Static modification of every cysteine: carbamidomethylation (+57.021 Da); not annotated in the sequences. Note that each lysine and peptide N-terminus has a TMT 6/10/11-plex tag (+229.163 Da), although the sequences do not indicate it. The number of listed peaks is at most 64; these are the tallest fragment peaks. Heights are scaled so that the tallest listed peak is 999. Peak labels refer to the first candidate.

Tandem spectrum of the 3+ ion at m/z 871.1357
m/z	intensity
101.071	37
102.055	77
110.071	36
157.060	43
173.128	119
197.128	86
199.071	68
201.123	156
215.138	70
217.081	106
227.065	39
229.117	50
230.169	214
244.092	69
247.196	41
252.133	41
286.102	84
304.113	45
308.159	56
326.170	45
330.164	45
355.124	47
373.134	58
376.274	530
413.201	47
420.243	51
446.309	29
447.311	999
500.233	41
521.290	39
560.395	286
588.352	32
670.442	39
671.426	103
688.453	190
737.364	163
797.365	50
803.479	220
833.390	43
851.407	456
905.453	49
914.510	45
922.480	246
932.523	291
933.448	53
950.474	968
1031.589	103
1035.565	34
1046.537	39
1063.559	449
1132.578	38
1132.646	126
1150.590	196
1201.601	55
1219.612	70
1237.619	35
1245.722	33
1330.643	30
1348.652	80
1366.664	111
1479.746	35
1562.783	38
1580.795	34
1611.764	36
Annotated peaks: 101.071: Q immonium, 102.055: E immonium, 173.128: internal-LS-CO, 197.128: internal-IT-H2O, 199.071: internal-TD-H2O, 201.123: internal-LS, 215.138: internal-IT, 217.081: internal-TD, 229.117: internal-VE, 230.169: tag ion, 244.092: internal-DQ, 286.102: internal-SSE-H2O, 304.113: internal-SSE, 330.164: internal-SEI, 355.124: internal-EDQ-H2O, 373.134: internal-EDQ, 376.274: y1, 420.243: b1, 447.311: y2, 521.290: b2, 560.395: y3, 670.442: y4-H2O, 671.426: y4-NH3, 688.453: y4, 737.364: b4, 803.479: y5, 833.390: b5-H2O, 851.407: b5, 914.510: y6-H2O, 922.480: a6, 932.523: y6, 933.448: b6-NH3, 950.474: b6, 1031.589: y7, 1035.565: a7, 1046.537: b7-NH3, 1063.559: b7, 1132.578: b8-H2O, 1132.646: y8, 1150.590: b8, 1219.612: b9-H2O, 1237.619: b9, 1245.722: y9, 1348.652: b10-H2O, 1366.664: b10, 1479.746: b11, 1562.783: b12-H2O, 1580.795: b12
Proposed peptide: W[Trp->Kynurenin]TTDNVLSSEITVEDQIAK 0.90
PTMs: oxidation to kynurenine on W1
Chemical formula: C108[13C]8H189N25[15N]2O40
Precursor mass error: +2.2 ppm
Explained intensity: 92%
Bonds covered: 17 of 18
Source protein: Voltage-dependent anion-selective channel protein 2 (NEMVEDRAFT_v1g194326, A7SWS9)
Location: 76-94
Organism: Nematostella vectensis

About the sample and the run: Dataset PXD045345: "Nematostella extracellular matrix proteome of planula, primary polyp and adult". The sample analysed here came from Nematostella vectensis. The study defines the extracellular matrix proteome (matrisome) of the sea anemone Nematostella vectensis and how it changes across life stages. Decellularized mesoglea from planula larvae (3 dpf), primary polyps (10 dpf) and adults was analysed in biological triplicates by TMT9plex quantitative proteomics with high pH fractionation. Experimental condition: material: decellularized mesoglea (extracellular matrix). The enzyme used for digestion was trypsin. The data come from Q Exactive.